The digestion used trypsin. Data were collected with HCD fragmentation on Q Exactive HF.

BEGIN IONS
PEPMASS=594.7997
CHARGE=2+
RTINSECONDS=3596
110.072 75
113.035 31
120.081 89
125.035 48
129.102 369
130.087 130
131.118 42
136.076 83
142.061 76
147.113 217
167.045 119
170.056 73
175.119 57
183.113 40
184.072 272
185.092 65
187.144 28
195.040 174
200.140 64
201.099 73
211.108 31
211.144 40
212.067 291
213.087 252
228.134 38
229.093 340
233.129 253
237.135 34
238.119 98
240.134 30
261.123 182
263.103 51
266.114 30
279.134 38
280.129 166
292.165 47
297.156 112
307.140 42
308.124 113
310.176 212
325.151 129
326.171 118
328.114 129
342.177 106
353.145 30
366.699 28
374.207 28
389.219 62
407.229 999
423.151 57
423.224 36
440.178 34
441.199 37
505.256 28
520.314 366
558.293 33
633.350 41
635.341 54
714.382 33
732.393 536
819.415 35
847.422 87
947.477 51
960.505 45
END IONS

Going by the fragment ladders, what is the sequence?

The 2+ precursor ion, m/z 594.7997, has neutral mass 1187.585 Da.

y series (read from the C-terminus; start 19.018, water plus a proton):
y1 147.113: +128.095 = K
y2 310.176: +163.063 = Y
y3 407.229: +97.053 = P
y4 520.314: +113.085 = L/I
y5 635.341: +115.027 = D
y6 732.393: +97.052 = P
y7 847.422: +115.029 = D
y8 960.505: +113.083 = L/I
Going from the last y ion to the whole peptide (MH+): 228.09 = a gap (could be M + P, or N + N, in either order)

b ladder as read from the N-terminus, with a proton (1.007) as the base:
b2 229.093: +228.086 = a gap (could be M + P, or N + N, in either order)
b3 342.177: +113.084 = L/I

These steps get as far as <228.086>LDPDLPYK, leaving the gaps open. L = Leu or Ile.

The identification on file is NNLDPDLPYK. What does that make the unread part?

NN accounts for the 228.086 gap (calc. 228.086).
The peptide's calculated mass is 1187.582 Da.

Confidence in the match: 99%
Labelled peaks:
ion	m/z
y1-H2O	129.102
y1-NH3	130.087
immonium Y	136.076
y1	147.113
int. DP-CO	185.092
int. NL-CO	200.140
a2	201.099
int. LP	211.144
b2-NH3	212.067
int. DP	213.087
int. NL	228.134
b2	229.093
int. PY-CO	233.129
int. PY	261.123
y2-H2O	292.165
y2	310.176
b3-NH3	325.151
int. LDP	326.171
int. DPD	328.114
b3	342.177
y6^2	366.699
int. LPY	374.207
y3-H2O	389.219
y3	407.229
int. PDLP	423.224
b4-NH3	440.178
int. LDPD	441.199
y4	520.314
y5	635.341
y6-H2O	714.382
y6	732.393
y7	847.422
y8	960.505